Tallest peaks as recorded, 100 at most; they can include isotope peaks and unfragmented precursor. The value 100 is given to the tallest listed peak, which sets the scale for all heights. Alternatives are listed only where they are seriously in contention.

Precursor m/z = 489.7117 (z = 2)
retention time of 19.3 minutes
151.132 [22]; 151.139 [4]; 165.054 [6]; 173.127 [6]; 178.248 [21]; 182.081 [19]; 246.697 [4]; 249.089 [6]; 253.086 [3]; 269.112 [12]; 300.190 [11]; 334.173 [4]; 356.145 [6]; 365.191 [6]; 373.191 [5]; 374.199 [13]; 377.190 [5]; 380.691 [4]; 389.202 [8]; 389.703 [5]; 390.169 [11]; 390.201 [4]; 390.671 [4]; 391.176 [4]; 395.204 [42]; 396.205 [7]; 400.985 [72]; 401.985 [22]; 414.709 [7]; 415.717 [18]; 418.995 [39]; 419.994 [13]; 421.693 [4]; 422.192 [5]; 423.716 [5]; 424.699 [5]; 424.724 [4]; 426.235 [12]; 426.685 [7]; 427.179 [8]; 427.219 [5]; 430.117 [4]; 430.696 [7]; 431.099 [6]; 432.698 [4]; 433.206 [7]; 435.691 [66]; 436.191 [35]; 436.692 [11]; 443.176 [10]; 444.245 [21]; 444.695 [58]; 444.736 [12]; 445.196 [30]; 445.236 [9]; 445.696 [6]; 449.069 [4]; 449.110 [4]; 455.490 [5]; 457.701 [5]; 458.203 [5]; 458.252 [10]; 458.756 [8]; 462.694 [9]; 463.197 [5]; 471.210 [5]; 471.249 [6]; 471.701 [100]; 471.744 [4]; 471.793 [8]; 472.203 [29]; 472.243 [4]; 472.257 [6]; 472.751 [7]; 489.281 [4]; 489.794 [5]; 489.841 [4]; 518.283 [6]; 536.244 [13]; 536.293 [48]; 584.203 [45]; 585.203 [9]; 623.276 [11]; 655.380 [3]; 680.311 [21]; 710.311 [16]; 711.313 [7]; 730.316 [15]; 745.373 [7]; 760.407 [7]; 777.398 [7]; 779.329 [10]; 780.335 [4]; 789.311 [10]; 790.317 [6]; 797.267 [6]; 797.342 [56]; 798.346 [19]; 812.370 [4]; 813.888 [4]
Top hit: HPDSVSSSY
ID confidence: strong
Modified residues: none
Theoretical neutral mass: 977.4090 Da
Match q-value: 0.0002
Taxon: Homo sapiens
Observed mass: 977.409 Da
Order taken from the database: H1-V5
Annotated peaks: [(182.08, "y_1"), (269.11, "y_2"), (356.15, "y_3"), (390.17, "b_8-18^2+"), (390.67, "b_8-18^2+ isotope"), (443.18, "y_4"), (536.24, "b_5"), (623.28, "b_6"), (710.31, "b_7"), (711.31, "b_7 isotope"), (779.33, "b_8-18"), (780.34, "b_8-18 isotope"), (797.34, "b_8"), (798.35, "b_8 isotope")]

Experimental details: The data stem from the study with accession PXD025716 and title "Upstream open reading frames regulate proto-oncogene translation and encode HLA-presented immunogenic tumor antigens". Taxon: Homo sapiens. Sample conditions: material: CD34-enriched hematopoietic progenitor cells from mobilized blood; clinical group: benign (no hematological malignancy); extract: HLA class I peptides (W6/32 immunoaffinity); method: nano-LC-MS/MS, Orbitrap Fusion Lumos, CID, positive. The analysis was done without digesting the sample with a protease. Precursor fragmentation: CID.